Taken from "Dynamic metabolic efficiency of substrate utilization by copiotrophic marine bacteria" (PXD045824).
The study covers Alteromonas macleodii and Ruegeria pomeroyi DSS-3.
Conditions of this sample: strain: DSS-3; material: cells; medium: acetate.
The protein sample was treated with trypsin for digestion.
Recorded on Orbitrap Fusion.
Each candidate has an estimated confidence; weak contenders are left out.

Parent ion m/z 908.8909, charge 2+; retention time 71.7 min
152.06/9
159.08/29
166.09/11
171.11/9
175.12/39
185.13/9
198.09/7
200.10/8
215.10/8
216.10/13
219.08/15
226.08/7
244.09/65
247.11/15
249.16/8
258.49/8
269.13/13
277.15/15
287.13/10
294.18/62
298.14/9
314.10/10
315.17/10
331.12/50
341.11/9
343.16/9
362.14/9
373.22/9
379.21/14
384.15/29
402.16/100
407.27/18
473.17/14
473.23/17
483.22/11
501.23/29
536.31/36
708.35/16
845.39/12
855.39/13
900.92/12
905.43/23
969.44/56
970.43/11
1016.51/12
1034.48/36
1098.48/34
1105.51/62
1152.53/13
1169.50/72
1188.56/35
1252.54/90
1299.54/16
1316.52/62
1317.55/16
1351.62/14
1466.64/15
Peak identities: y2 +FK 294.18, y3 +L 407.27, y4 +E 536.31, y6 +GD 708.35, y7 +M[+15.9949] 855.39, y8 +N 969.44, y9 +E 1098.48, y10 +A 1169.50, b2 +AS 159.08, b3 +Q 287.13, b4 +D 402.16, b5 +V 501.23, y2-NH3 277.15, y8-CH4SO 905.43, y9-CH4SO 1034.48, y10-CH4SO 1105.51, y11-CH4SO 1252.54, y12-CH4SO 1351.62, y13-CH4SO 1466.64, b3-H2O 269.13, b4-H2O 384.15, b5-H2O 483.22, a5 473.23, SQ-H2O internal 198.09, DV internal 215.10, SQ internal 216.10, M[+15.9949]A internal 219.08, QD internal 244.09, VM[+15.9949] internal 247.11, SQD internal 331.12, QDV internal 343.16, DVM[+15.9949] internal 362.14
Candidates:
1. ASQDVM[+15.9949]AENM[+15.9949]GDELFK (prob. 99%)
PTMs: oxidation on M6 and oxidation on M10 | Elemental formula: C74H117N19O30S2 | Theoretical neutral mass: 1815.7655 Da | Matched intensity: 73% | Bond coverage: 12 of 15 | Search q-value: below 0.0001 | Taxon: Ruegeria pomeroyi | Observed mass: 1815.767 Da